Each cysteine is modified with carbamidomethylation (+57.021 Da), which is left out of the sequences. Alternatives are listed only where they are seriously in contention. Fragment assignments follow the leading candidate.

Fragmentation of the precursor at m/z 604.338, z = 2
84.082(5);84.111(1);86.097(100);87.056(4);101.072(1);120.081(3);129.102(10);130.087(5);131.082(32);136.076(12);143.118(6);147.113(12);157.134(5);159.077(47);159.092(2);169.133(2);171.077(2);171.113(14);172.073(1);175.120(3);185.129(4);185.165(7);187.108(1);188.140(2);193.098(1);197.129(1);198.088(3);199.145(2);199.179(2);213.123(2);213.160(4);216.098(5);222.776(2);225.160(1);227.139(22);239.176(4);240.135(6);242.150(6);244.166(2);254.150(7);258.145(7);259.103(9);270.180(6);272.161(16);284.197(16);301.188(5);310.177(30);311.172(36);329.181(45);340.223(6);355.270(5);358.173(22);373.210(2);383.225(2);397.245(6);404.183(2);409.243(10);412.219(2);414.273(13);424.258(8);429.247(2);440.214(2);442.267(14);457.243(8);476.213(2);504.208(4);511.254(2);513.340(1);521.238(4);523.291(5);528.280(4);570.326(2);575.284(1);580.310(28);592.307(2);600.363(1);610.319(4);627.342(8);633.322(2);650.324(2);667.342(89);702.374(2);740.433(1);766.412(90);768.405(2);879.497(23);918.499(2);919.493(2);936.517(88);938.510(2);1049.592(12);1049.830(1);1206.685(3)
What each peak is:
m/z 147.113: y(1) +K
m/z 310.177: y(2) +Y
m/z 409.243: y(3) +V
m/z 523.291: y(4) +N
m/z 580.310: y(5) +G
m/z 667.342: y(6) +S
m/z 766.412: y(7) +V
m/z 879.497: y(8) +L
m/z 936.517: y(9) +G
m/z 1049.592: y(10) +L
m/z 159.077: b(2) +SA
m/z 272.161: b(3) +L
m/z 329.181: b(4) +G
m/z 442.267: b(5) +L
m/z 129.102: y(1)-H2O
m/z 130.087: y(1)-NH3
m/z 918.499: y(9)-H2O
m/z 919.493: y(9)-NH3
m/z 254.150: b(3)-H2O
m/z 311.172: b(4)-H2O
m/z 424.258: b(5)-H2O
m/z 131.082: a(2)
m/z 244.166: a(3)
m/z 301.188: a(4)
m/z 414.273: a(5)
m/z 143.118: int. LG-CO
m/z 157.134: int. AL-CO
m/z 171.113: int. LG
m/z 172.073: int. GN
m/z 185.129: int. AL
m/z 185.165: int. LV-CO
m/z 187.108: int. VS
m/z 213.160: int. LV
m/z 242.150: int. ALG
m/z 259.103: int. SGN
m/z 270.180: int. GLV
m/z 284.197: int. LGL
m/z 358.173: int. VSGN
m/z 84.082: immonium K-NH3
m/z 86.097: immonium L/I
m/z 87.056: immonium N
m/z 136.076: immonium Y
Putative peptide: SALGLVSGNVYK
Match confidence: 99%
Modified residues: none | Formula: C54H90N14O17 | Theoretical neutral mass: 1206.6608 Da | Share of listed intensity explained: 84% | Neutral mass: 1206.661 Da | Residues the ladder does not order: S1-A2

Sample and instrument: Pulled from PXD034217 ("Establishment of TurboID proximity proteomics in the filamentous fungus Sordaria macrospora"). Sample origin: Sordaria macrospora. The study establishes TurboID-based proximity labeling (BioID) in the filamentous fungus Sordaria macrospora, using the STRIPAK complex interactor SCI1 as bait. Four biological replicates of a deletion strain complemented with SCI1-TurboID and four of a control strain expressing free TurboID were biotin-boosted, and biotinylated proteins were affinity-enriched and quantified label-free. Mycelium ground in liquid nitrogen, lysed, SDS-denatured; biotinylated proteins enriched on Strep-Tactin Sepharose, short SDS-PAGE, in-gel trypsin digest, C18 StageTips; nanoLC C18 50 cm, Q Exactive HF, HCD, label-free quantification (MaxQuant). Conditions of this sample: material: mycelium; medium: Sordaria Westergaard's medium with 50 nM biotin and 40 mg/L arginine; time: 4 days growth; treatment: biotin boost 10 µM, 30 min; extract: biotin affinity purification (Strep-Tactin). Enzyme: trypsin. MS/MS acquired on Q Exactive HF. The peak lists were processed by MaxQuant, which moves fragments of known charge to their 1+ m/z.